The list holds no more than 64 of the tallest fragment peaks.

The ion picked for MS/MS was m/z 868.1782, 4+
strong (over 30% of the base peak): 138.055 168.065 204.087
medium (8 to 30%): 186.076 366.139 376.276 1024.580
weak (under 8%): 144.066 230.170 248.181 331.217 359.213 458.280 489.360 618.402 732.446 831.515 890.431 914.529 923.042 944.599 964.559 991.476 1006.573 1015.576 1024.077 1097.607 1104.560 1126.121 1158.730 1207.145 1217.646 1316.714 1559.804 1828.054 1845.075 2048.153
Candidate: (tmt)-EVNDTLLVNELK(tmt) plus an N-glycan near 1623 Da; its composition is open, taking the precursor as the M+2 isotope peak (90%)
Observed mass: 3468.684 Da
Explained peaks:
138.055,oxonium HexNAc fragment
144.066,oxonium HexNAc fragment
168.065,oxonium HexNAc-2H2O
186.076,oxonium HexNAc-H2O
204.087,oxonium HexNAc
230.170,intact tag
331.217,a1
359.213,b1
366.139,oxonium HexHexNAc
376.276,y1
458.280,b2
489.360,y2
618.402,y3
732.446,y4
831.515,y5
923.042,Y0++
944.599,y6
1024.580,Y1++
1126.121,Y2++
1158.730,y8
1207.145,Y3++
1845.075,Y0
2048.153,Y1

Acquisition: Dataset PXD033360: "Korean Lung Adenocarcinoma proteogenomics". Sample species: Homo sapiens. Experimental condition: material: lung tissue; clinical group: never-smoker lung adenocarcinoma without EGFR or ALK alteration; extract: tryptic peptides, high-pH reversed-phase fraction, global proteome; fraction: 3. Proteolysis was carried out with trypsin. Instrument: Q Exactive, HCD.